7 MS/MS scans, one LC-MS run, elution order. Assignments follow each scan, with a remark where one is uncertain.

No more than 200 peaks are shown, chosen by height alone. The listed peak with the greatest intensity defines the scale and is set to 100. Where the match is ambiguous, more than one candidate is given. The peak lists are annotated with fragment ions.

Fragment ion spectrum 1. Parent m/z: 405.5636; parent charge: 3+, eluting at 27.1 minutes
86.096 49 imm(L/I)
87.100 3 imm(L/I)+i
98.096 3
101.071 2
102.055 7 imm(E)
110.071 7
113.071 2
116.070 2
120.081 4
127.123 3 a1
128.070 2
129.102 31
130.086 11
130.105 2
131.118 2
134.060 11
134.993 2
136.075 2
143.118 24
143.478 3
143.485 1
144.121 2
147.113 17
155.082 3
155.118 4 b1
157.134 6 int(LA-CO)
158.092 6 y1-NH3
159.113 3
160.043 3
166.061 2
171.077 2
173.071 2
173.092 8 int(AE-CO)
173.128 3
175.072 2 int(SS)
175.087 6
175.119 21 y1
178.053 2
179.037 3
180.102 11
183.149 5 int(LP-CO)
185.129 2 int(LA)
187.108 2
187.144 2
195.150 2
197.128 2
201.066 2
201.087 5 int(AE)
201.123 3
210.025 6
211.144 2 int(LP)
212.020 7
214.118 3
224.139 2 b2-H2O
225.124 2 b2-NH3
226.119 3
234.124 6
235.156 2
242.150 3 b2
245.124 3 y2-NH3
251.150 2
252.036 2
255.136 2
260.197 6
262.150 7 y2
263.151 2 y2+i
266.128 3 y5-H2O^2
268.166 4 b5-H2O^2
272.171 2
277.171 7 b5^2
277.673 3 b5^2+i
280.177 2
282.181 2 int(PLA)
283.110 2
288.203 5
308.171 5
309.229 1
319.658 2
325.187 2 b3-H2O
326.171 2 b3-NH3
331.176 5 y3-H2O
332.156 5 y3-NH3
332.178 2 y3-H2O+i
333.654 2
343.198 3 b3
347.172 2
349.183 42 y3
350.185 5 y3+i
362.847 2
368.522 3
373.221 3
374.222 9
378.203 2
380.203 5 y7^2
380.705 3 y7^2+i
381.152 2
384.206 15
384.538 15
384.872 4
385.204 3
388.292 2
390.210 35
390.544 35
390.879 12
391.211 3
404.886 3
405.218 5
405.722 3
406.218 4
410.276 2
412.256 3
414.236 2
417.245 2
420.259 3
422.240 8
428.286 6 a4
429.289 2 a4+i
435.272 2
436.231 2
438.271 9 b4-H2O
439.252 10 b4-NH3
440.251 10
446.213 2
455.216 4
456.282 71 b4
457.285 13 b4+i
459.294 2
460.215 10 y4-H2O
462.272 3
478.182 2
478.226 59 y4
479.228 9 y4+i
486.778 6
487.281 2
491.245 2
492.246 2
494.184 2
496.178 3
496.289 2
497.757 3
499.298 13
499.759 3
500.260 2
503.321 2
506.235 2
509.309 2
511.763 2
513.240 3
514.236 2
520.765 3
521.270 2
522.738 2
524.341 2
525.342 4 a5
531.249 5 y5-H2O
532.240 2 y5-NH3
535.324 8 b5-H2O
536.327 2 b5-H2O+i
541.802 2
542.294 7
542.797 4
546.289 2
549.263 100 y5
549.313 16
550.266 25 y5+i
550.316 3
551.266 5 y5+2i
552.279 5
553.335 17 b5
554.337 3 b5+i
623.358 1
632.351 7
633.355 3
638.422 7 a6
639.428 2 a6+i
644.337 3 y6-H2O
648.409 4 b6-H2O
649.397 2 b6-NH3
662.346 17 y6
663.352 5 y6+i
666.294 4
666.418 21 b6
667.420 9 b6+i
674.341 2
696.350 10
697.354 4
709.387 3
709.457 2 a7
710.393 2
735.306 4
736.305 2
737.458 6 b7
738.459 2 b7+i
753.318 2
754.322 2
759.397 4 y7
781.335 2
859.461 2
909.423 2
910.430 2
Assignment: (+26.02)-KSTLPLAESSR
Confidence in the match: 0.65
Next best: another sequence or form 0.35
Precursor neutral mass: 1213.669 Da

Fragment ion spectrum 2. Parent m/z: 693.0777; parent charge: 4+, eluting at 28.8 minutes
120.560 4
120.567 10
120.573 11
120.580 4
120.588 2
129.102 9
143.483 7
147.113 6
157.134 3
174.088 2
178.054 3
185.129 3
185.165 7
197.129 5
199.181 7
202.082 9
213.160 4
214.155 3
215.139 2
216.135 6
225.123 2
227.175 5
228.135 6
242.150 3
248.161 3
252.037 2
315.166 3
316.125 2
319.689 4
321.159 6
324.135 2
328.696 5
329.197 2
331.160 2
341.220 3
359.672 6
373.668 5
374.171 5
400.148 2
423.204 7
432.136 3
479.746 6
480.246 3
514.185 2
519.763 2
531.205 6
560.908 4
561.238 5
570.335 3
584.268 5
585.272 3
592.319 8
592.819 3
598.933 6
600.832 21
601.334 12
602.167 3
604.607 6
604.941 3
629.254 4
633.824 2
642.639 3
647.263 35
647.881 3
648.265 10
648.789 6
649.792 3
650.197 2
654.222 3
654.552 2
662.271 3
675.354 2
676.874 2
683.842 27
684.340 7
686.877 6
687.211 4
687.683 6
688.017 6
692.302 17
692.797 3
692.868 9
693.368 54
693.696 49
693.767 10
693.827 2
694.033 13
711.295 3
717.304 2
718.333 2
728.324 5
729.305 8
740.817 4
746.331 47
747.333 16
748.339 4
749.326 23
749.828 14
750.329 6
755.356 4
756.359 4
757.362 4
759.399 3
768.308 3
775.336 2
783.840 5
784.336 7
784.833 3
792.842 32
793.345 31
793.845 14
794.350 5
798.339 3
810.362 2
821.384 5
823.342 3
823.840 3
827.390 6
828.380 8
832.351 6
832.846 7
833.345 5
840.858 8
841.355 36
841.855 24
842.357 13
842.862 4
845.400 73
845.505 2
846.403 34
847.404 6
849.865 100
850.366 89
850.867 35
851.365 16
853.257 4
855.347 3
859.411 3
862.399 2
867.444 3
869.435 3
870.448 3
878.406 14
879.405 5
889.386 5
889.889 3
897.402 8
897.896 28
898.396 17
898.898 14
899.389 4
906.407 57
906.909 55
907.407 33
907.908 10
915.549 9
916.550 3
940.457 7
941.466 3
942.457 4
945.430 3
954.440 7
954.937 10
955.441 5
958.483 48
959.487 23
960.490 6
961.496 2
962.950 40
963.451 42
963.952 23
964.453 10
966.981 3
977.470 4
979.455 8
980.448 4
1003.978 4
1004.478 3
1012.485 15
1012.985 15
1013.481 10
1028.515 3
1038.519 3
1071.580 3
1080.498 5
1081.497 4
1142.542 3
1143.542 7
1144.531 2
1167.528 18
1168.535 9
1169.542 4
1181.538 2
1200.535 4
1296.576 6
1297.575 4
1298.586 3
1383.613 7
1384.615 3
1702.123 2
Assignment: none found
Precursor neutral mass: 2768.282 Da

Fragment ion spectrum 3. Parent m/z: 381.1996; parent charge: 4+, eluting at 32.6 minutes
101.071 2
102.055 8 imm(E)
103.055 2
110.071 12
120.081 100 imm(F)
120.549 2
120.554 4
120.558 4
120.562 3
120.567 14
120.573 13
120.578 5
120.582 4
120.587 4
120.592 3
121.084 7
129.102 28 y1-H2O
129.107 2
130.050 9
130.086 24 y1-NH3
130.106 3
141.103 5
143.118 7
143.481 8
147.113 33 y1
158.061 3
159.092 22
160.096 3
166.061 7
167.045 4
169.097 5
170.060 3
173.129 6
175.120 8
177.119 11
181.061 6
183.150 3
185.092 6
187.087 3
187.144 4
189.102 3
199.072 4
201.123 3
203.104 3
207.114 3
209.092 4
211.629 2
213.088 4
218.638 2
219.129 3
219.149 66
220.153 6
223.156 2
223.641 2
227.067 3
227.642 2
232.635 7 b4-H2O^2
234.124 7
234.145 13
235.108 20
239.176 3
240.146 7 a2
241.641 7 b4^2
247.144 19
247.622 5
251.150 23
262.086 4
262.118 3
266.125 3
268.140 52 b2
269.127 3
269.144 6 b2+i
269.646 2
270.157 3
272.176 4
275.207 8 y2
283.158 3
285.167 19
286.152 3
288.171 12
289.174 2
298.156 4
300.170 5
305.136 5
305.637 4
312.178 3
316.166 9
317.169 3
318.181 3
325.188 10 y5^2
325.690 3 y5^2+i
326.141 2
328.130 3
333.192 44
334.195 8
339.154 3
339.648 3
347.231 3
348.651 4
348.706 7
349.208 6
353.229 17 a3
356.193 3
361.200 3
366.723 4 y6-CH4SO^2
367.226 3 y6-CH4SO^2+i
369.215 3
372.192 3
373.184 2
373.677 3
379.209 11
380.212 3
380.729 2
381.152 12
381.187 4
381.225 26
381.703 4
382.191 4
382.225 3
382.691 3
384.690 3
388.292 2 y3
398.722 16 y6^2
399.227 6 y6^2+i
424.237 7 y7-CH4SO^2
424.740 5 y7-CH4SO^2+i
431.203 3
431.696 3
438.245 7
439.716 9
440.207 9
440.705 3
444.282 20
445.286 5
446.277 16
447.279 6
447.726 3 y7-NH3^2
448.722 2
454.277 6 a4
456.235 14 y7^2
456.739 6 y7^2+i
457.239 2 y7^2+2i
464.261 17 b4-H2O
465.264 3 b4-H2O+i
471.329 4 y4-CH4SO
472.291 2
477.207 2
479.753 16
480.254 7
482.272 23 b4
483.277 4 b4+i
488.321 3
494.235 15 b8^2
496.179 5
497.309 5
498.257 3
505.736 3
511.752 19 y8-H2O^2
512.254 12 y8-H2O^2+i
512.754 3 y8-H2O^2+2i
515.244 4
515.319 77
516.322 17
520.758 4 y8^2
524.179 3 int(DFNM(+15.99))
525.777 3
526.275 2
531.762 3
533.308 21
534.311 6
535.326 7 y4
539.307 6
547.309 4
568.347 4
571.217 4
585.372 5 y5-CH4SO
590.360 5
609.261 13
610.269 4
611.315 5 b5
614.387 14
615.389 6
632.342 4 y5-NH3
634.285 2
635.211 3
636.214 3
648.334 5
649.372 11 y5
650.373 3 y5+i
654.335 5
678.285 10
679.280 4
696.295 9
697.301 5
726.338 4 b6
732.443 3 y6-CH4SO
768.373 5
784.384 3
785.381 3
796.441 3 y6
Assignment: E(-18.01)RITEDFNM(+15.99)LKK
Confidence in the match: 0.45
Next best: ERIT(-18.01)EDFNM(+15.99)LKK 0.40; another sequence or form 0.15
Precursor neutral mass: 1520.769 Da

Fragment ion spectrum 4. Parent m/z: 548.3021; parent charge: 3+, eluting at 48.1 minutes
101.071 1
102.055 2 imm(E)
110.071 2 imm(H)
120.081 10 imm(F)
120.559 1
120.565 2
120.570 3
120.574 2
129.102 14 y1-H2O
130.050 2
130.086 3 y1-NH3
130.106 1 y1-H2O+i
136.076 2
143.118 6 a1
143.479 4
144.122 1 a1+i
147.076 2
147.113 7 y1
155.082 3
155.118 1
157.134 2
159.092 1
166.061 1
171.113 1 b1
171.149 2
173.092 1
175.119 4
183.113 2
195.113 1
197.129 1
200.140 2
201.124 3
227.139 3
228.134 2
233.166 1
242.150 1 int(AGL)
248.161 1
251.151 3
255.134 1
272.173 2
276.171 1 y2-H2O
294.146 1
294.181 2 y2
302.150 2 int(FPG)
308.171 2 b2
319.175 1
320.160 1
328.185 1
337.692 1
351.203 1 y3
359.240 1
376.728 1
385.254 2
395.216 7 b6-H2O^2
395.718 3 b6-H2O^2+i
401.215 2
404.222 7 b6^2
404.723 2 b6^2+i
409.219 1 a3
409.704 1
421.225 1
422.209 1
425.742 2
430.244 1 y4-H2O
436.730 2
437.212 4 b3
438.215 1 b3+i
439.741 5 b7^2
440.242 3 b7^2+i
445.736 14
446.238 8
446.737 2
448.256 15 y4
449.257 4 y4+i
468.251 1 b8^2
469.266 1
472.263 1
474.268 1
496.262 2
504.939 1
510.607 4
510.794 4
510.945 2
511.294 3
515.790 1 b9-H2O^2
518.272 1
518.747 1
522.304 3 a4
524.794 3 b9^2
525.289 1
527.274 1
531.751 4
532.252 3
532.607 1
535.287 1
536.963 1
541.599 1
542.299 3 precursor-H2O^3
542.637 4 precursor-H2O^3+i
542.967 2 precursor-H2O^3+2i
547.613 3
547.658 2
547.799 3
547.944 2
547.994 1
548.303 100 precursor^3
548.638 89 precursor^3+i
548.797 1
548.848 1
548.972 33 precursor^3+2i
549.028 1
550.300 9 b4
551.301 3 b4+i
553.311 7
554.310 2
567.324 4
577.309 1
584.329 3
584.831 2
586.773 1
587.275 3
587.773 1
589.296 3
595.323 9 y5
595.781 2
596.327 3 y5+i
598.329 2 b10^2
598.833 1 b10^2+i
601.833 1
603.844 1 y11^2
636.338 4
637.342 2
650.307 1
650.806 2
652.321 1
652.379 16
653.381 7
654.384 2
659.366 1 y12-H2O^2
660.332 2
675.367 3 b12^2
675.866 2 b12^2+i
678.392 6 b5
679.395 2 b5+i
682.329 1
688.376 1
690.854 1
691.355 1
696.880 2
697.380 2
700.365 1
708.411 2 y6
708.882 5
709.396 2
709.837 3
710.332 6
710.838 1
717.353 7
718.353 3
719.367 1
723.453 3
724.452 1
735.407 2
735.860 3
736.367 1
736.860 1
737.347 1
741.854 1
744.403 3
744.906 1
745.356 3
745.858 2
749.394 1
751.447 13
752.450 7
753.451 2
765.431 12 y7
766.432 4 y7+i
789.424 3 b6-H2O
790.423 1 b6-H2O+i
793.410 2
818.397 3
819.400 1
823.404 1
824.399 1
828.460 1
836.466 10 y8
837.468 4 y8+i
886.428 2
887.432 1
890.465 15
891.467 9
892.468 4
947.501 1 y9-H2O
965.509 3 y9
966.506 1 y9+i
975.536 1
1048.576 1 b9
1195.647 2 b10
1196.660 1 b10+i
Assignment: (+57.02)-LHELKEAGLFPGFK
Confidence in the match: 0.65
Next best: LHE(+57.02)LKEAGLFPGFK 0.05; another sequence or form 0.30
Precursor neutral mass: 1641.884 Da

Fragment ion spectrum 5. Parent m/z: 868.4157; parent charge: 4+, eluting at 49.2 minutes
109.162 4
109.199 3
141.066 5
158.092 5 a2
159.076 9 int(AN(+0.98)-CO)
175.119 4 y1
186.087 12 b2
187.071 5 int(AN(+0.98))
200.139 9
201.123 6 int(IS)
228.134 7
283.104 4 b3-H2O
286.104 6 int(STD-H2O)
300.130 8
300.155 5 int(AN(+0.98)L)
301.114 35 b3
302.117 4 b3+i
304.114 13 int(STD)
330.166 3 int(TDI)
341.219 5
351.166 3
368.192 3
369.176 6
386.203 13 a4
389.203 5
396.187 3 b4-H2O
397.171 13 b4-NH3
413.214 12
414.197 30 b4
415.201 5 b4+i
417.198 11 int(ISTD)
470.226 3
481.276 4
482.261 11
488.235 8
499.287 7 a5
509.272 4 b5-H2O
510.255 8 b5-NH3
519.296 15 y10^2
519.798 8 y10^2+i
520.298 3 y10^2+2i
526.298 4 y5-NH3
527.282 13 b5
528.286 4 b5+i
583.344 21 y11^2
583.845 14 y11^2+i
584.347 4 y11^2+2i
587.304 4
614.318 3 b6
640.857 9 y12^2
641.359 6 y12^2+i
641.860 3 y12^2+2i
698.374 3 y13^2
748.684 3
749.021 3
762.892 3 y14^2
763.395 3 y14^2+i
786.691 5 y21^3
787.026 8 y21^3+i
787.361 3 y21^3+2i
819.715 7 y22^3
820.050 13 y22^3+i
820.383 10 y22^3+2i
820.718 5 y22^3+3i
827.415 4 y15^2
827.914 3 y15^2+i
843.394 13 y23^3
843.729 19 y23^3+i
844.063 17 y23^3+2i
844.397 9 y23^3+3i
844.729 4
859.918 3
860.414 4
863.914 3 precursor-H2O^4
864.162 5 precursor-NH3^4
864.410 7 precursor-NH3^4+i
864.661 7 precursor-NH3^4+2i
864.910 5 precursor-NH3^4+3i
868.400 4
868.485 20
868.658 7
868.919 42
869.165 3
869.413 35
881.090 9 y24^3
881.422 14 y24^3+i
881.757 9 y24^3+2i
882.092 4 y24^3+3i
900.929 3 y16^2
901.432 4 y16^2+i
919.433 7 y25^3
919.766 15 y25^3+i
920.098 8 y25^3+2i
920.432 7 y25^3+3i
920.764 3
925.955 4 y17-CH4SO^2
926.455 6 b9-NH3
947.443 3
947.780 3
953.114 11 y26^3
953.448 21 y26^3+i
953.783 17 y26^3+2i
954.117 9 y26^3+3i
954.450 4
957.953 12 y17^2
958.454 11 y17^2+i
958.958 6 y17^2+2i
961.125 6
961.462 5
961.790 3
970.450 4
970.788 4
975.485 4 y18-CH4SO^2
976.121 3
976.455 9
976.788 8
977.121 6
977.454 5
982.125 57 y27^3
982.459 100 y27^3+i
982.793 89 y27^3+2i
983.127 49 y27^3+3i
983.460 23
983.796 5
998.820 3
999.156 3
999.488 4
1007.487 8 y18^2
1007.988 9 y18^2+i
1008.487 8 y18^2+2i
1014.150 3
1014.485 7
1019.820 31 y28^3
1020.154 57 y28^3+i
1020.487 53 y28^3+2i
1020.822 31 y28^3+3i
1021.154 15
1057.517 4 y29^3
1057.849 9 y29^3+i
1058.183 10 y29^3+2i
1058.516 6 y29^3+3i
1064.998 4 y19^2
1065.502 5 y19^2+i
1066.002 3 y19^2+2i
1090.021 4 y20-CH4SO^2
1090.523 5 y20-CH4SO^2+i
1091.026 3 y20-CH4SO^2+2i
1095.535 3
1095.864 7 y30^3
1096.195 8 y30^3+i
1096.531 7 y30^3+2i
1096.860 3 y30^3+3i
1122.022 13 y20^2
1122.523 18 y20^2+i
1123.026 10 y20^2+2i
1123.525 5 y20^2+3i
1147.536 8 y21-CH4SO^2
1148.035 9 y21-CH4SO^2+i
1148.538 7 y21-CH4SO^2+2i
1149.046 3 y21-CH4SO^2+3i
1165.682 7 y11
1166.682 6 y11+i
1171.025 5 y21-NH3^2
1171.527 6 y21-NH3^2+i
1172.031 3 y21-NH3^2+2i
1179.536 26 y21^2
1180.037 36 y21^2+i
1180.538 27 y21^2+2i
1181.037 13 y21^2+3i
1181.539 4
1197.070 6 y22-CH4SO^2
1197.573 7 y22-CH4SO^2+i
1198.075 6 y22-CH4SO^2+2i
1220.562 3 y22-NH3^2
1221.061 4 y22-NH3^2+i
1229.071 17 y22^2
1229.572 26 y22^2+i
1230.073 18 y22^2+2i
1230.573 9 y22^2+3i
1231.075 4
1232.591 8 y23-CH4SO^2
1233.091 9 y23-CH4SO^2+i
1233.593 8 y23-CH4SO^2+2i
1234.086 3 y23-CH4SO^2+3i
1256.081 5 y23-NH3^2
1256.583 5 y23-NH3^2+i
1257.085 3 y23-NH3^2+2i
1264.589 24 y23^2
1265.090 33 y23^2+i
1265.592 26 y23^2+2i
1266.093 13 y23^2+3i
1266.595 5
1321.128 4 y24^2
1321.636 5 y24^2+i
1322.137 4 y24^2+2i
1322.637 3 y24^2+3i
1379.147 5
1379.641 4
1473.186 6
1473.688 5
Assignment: NAN(+0.98)LISTDIAVDNDVNM(+15.99)EEDDKPGPSRPATVR
Confidence in the match: 0.75
Next best: N(+0.98)ANLISTDIAVDNDVNM(+15.99)EEDDKPGPSRPATVR 0.20
Precursor neutral mass: 3469.634 Da

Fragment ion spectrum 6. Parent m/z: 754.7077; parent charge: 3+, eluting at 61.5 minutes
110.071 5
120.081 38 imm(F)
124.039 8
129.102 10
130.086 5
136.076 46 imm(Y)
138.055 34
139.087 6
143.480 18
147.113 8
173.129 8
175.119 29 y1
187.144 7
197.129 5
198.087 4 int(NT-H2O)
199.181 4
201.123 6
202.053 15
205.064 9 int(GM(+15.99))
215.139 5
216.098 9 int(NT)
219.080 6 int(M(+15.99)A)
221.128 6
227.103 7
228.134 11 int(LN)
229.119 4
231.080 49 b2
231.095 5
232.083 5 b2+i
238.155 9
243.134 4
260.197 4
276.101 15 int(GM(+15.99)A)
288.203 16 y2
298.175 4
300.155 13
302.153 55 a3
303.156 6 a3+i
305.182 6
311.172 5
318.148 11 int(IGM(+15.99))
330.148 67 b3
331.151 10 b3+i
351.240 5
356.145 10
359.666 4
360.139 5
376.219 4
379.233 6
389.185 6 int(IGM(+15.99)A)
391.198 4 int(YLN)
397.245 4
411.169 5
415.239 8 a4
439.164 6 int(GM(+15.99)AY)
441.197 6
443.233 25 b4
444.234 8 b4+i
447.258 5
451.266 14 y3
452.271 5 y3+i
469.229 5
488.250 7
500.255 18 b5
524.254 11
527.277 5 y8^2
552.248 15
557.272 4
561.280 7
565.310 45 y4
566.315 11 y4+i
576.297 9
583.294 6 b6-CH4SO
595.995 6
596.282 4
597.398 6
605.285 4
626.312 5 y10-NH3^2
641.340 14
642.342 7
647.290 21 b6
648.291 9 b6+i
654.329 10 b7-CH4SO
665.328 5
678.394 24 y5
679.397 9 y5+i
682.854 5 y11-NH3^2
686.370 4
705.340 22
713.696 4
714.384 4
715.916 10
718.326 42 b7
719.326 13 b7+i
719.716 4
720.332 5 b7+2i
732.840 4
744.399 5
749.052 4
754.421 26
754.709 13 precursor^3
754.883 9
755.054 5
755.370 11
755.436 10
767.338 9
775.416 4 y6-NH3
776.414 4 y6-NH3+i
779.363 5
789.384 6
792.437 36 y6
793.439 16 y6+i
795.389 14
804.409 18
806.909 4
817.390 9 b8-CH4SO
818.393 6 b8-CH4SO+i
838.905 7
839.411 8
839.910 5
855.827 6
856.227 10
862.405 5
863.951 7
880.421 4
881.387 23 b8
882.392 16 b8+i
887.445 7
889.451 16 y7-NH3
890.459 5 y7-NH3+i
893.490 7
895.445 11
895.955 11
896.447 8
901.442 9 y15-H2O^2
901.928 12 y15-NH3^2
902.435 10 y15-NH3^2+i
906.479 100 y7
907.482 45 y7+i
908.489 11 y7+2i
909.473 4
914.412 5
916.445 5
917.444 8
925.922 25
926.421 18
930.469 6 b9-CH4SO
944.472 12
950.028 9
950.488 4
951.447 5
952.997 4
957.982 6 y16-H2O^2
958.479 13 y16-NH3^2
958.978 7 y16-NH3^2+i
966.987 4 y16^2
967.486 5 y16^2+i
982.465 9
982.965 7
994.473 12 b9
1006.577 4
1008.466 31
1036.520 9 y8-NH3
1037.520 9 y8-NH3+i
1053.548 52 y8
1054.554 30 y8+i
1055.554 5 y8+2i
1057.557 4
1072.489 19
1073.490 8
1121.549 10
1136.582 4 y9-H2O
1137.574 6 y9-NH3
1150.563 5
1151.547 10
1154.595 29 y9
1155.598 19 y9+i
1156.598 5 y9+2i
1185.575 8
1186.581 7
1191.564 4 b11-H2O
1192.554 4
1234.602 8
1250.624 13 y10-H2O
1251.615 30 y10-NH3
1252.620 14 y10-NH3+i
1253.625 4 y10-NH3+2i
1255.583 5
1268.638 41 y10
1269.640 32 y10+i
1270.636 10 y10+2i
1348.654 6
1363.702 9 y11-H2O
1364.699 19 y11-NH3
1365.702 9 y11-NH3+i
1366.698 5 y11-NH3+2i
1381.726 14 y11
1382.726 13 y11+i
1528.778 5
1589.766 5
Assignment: (+27.99)-AMVIGM(+15.99)AYLNTFNNLNYLR
Confidence in the match: 0.85
Next best: another sequence or form 0.15
Modified residues: formylation on the N-terminus and oxidation on M6 | Calculated monoisotopic mass: 2261.0973 Da | Error: +1.8 ppm | Backbone bonds with an ion: 17 of 18 | Precursor neutral mass: 2261.101 Da

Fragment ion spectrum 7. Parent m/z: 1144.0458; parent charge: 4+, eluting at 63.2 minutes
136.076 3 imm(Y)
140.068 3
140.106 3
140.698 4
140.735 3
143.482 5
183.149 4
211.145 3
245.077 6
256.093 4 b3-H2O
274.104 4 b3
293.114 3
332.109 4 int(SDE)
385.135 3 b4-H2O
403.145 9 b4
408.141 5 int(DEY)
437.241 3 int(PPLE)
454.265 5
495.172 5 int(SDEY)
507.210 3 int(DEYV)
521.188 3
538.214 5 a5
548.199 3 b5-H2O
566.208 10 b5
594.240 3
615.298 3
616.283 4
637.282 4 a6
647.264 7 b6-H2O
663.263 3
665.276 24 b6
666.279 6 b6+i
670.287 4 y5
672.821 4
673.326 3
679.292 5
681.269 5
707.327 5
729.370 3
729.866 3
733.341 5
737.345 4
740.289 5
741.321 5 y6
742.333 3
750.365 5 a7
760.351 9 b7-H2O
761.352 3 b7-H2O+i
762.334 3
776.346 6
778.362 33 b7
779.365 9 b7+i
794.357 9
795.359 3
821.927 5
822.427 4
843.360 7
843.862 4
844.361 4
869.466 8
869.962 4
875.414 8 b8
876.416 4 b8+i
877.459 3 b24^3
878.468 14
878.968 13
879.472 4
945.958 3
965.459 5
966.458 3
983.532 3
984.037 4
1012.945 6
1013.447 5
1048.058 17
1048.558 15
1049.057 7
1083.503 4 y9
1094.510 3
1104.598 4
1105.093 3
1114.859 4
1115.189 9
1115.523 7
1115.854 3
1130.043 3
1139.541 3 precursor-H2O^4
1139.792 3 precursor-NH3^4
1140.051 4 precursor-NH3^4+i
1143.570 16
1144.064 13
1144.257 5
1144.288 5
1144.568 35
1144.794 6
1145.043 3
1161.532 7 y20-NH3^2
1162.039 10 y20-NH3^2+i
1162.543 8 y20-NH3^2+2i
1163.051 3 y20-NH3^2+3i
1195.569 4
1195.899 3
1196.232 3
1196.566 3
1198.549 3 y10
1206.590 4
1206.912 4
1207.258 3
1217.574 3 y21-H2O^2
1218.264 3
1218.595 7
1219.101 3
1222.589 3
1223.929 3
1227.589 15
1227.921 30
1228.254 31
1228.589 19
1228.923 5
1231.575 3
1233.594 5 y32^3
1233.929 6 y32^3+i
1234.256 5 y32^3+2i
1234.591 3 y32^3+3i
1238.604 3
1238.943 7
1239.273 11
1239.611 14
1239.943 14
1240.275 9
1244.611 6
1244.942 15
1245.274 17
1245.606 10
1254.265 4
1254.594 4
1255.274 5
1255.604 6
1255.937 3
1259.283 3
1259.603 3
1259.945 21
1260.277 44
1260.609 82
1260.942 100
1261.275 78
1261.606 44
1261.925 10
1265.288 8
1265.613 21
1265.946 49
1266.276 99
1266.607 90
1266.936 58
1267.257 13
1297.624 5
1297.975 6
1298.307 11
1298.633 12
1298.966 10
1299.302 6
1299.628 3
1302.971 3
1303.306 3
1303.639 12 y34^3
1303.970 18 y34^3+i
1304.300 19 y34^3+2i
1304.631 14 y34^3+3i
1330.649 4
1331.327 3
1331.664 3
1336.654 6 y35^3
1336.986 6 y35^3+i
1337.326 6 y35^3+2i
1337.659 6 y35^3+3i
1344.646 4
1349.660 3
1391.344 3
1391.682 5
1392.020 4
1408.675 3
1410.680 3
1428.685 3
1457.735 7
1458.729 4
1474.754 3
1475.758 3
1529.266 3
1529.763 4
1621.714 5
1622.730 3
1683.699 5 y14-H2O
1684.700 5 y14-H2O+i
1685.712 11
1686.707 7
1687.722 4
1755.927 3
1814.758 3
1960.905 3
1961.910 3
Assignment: ASDEYVLPPLEANDLDEHLIGKLPIEPNEM(+31.99)DQTLANM(+15.99)FDK
Confidence in the match: 0.35
Next best: another sequence or form 0.65
Precursor neutral mass: 4572.154 Da

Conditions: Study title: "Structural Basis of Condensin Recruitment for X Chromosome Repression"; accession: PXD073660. The sample was prepared from Caenorhabditis elegans. Recorded for this sample: treatment: BS3 cross-linking; dose: 0.5 mM BS3; extract: in-gel trypsin digest of cross-linked bands. Enzymatic digestion was performed using trypsin. Acquisition was done on Orbitrap Ascend.